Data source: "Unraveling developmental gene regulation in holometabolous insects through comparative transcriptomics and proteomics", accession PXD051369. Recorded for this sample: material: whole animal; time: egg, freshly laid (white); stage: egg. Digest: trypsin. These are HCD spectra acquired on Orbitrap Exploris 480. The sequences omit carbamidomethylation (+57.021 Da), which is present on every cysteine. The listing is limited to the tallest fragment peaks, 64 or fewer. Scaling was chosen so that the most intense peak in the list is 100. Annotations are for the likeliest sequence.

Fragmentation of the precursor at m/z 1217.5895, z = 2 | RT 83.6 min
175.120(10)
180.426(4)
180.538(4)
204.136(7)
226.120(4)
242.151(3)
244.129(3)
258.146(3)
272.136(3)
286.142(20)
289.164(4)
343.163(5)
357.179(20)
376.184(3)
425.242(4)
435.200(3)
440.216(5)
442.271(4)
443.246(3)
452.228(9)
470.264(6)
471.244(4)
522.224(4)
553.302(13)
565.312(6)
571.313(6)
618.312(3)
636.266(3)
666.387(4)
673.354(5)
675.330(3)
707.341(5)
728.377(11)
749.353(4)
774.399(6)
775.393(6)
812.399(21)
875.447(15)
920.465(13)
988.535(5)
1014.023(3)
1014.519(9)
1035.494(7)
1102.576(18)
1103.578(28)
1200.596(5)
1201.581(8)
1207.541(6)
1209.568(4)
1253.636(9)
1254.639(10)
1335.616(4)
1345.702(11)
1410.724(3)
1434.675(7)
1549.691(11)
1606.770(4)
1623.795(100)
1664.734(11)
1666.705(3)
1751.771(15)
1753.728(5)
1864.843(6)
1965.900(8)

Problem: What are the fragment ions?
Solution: y2 +GK at 204.136; y4 +GD at 376.184; y7 +PAY at 707.341; y9 +GR at 920.465; y10 +D at 1035.494; y12 +GD at 1207.541; y14 +VQ at 1434.675; y15 +D at 1549.691; b3 +DGL at 286.142; b4 +A at 357.179; b5 +L at 470.264; b6 +T at 571.313; y5-NH3 at 522.224; b6-H2O at 553.302; b7-H2O at 666.387; a3 at 258.146; a5 at 442.271; int. GLA at 242.151; int. DVQ at 343.163

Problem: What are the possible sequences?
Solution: DGLALTLSNDVQGDDGRPAYGDGK (0.99)

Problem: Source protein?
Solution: Low molecular mass lipoprotein 3 (LP3, Q00802), residues 114 to 137; it is shared, with other genes numbering 2.

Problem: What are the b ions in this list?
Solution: b3, b4, b5 and b6.

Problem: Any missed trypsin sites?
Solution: Zero missed sites.